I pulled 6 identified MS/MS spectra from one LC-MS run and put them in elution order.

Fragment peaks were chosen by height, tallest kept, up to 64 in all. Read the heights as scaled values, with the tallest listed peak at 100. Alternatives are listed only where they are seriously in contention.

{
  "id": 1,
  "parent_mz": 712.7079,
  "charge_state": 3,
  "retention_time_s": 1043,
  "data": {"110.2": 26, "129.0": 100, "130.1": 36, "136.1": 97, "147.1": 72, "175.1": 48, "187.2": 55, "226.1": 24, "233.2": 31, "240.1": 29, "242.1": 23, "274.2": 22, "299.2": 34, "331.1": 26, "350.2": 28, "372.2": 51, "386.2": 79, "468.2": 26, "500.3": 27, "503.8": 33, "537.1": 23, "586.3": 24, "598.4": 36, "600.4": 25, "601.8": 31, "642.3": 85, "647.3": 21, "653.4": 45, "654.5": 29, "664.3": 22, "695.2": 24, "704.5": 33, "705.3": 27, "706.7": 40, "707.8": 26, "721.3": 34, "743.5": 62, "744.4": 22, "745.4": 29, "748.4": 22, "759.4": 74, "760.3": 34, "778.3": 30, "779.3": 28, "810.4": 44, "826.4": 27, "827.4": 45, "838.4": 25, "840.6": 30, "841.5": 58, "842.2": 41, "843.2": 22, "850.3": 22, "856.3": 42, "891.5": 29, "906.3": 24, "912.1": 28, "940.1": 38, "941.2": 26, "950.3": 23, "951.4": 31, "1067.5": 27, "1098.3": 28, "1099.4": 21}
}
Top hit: EKIDGGAGAAAGAGSLYFKPQK
Reliability: almost certain
Elemental formula: C95H150N26O30
Error: +0.4 ppm
Matched intensity: 30%
Cleavages seen: 10 of 21
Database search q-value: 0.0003
Order not shown by the fragments: E1-K2, I3-D4, A7-A11, G12-A13, G14-L16, P20-Q21
Annotation: y1-H2O 129.0, imm(Y) 136.1, y1 147.1, b2-H2O 240.1, y3 372.2, b4-H2O 468.2, y4 500.3, y11 2+ 598.4, b6 600.4, y5 647.3, parent-H2O 3+ 706.7, b17 2+ 745.4, y6 810.4, y18 2+ 826.4, y20 2+ 940.1, y9 1067.5

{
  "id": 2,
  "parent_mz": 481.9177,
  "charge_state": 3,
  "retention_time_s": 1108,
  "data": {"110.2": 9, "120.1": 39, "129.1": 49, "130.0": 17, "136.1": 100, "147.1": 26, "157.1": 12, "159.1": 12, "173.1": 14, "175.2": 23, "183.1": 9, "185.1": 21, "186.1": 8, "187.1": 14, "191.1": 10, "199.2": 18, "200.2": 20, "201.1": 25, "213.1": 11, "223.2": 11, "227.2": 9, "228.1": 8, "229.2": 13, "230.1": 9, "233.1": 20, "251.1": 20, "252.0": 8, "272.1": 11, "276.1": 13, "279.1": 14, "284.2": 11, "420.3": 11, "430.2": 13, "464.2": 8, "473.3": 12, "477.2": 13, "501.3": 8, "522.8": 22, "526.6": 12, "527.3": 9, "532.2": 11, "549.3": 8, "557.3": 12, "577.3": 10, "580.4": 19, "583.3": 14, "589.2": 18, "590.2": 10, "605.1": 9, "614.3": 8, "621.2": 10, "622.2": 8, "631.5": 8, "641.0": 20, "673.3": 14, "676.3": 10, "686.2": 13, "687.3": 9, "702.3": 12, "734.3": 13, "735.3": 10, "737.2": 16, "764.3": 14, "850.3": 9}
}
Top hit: YDIVNHLGFTHK
Reliability: almost certain
Elemental formula: C67H98N18O18
Error: +0.4 ppm
Matched intensity: 38%
Cleavages seen: 8 of 11
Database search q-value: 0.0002
Order not shown by the fragments: Y1-D2, I3-V4, F9-T10
Annotation: imm(H) 110.2, imm(F) 120.1, y1-H2O 129.1, imm(Y) 136.1, y1 147.1, a2 251.1, b2 279.1, y2 284.2, y7 2+ 420.3, b4-H2O 473.3, y8 2+ 477.2, y4 532.2, y10 2+ 583.3, y5 589.2, b5 605.1, y6 702.3

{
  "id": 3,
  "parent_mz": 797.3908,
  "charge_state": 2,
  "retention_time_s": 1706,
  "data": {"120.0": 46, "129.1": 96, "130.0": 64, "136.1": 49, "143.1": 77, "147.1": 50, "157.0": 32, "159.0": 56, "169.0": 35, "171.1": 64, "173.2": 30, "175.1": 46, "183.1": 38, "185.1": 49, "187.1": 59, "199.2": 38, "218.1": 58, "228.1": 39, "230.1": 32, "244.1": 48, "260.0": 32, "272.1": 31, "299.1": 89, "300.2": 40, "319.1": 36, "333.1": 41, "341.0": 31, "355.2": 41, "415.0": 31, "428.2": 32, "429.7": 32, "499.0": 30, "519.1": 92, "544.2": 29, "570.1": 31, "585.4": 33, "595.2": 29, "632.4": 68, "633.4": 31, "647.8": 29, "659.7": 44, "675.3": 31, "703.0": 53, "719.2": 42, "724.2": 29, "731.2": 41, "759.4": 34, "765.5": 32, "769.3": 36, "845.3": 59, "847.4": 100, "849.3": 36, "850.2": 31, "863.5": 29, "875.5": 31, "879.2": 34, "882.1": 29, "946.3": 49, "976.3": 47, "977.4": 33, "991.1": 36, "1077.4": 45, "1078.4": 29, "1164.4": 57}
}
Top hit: GLQMSTMNVIWDAK
Reliability: almost certain
Elemental formula: C69H112N18O21S2
Error: -1.3 ppm
Matched intensity: 39%
Cleavages seen: 12 of 13
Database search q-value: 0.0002
Order not shown by the fragments: G1-L2
Annotation: y1-H2O 129.1, a2 143.1, y1 147.1, imm(W) 159.0, b2 171.1, y2 218.1, b3 299.1, y3 333.1, b5-H2O 499.0, y4 519.1, y5 632.4, y5 isotope 633.4, y6 or b7-H2O 731.2, y7 845.3, b8 863.5, y8 976.3, y8 isotope 977.4, y9 1077.4, y9 isotope 1078.4, y10 1164.4

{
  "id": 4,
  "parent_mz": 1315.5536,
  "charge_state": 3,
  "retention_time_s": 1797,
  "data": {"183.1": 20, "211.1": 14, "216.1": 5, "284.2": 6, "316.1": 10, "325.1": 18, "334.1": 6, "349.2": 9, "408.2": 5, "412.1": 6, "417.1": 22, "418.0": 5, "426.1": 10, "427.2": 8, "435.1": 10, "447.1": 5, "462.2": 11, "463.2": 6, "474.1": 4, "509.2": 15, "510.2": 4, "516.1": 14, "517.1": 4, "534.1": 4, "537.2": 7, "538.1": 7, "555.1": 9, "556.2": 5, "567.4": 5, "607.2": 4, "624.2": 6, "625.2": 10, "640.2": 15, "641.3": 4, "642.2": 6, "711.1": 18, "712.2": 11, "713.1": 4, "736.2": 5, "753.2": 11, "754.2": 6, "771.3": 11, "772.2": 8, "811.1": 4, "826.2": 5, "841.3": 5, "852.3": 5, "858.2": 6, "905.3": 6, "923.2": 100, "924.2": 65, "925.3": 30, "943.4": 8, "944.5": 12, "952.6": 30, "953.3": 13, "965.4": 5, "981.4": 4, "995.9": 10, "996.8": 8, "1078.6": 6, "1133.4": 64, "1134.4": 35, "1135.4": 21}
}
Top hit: DSMTVDDDSGDNSTQSLDASPLNTESEPIPDAMC[Carbamidomethyl]TTK
Reliability: highly likely
Elemental formula: C156H250N42O71S3
Error: -0.4 ppm
Matched intensity: 61%
Cleavages seen: 13 of 36
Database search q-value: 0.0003
Order not shown by the fragments: D1-M3, D7-A19, P21-E27, P28-I29, T35-K37
Annotation: b6 2+ 325.1, b3 334.1, y3 349.2, b4-H2O 417.1, b4-H2O isotope 418.0, b4 435.1, y8 2+ 462.2, y4 509.2, y4 isotope 510.2, b5-H2O 516.1, b5-H2O isotope 517.1, b5 534.1, y10 2+ 567.4, y5 640.2, y5 isotope 641.3, y6 711.1, y6 isotope 712.2, a7 736.2, y7 826.2, y8-H2O 905.3, y8 923.2, y8 isotope 924.2, y17 2+ 952.6, y18 2+ 995.9, y10 1133.4, y10 isotope 1134.4

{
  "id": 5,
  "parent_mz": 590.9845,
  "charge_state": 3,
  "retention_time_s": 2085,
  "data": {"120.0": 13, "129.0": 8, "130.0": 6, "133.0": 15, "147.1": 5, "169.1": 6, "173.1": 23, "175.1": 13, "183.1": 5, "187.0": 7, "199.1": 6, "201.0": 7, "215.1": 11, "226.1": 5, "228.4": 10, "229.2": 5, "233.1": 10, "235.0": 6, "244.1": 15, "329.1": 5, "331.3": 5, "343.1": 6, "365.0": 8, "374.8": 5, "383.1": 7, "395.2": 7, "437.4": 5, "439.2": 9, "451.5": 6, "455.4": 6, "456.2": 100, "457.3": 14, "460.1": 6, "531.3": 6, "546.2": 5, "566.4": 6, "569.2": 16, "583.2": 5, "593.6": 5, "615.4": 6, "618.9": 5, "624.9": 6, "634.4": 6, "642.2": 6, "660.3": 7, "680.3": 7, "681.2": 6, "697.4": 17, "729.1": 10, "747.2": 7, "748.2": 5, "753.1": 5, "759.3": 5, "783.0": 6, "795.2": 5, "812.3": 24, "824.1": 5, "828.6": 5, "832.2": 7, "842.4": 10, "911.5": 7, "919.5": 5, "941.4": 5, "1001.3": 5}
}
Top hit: SLC[Carbamidomethyl]GLESLVDQIPAIR
Reliability: almost certain
Elemental formula: C76H131N21O25S
Error: -1.6 ppm
Matched intensity: 48%
Cleavages seen: 10 of 15
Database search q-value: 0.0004
Order not shown by the fragments: S1-L2, C3-L5, P13-I15
Annotation: a2 173.1, y1 175.1, b2-H2O 183.1, b2 201.0, b3-H2O 343.1, y4-NH3 439.2, y4 456.2, y4 isotope 457.3, b5 531.3, y5 569.2, b6-H2O 642.2, b6 660.3, y6 697.4, b7 747.2, y7 812.3, y15 2+ or b8-H2O 842.4, y8 911.5, b9-H2O 941.4

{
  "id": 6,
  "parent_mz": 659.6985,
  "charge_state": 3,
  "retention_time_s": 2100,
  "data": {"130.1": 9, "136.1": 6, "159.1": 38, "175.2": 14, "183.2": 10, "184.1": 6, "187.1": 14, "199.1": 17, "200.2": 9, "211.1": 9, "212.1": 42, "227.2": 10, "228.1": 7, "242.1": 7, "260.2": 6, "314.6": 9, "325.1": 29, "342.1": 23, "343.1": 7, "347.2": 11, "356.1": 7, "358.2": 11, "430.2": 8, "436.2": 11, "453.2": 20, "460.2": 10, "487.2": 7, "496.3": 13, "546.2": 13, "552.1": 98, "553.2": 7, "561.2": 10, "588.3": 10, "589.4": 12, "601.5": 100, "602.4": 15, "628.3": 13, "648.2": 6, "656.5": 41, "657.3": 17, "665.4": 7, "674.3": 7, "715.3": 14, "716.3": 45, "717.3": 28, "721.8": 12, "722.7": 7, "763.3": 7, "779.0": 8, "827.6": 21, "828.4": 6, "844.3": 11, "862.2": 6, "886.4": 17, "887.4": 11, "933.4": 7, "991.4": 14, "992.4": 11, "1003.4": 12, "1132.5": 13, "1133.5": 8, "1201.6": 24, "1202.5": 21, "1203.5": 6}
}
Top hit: [Gln->pyro-Glu]-QVIPNLQPLFESPKLDR
Reliability: almost certain
Elemental formula: C91H145N23O26
Error: +0.3 ppm
Matched intensity: 44%
Cleavages seen: 11 of 16
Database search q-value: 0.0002
Order not shown by the fragments: P4-N5, P8-L9, P13-D16
Annotation: y1 175.2, b2 211.1, y6 2+ 358.2, y8-H2O 2+ 487.2, y8 2+ 496.3, y14 3+ 552.1, y10 2+ 601.5, y5 628.3, b6 648.2, y11-H2O 2+ 656.5, y11 2+ 665.4, y6 715.3, y12 2+ 721.8, y13 2+ or b14-H2O 2+ 779.0, y14 2+ 827.6, y7 844.3, y16 2+ 933.4, y8 991.4, y8 isotope 992.4, y10 1201.6, y10 isotope 1202.5

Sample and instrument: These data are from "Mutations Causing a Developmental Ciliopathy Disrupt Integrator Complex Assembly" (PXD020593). The study's record names Drosophila melanogaster and Homo sapiens. Protease: trypsin. The measurements were made on Orbitrap Fusion. Low-resolution MS/MS; allow 0.5 m/z on fragment masses.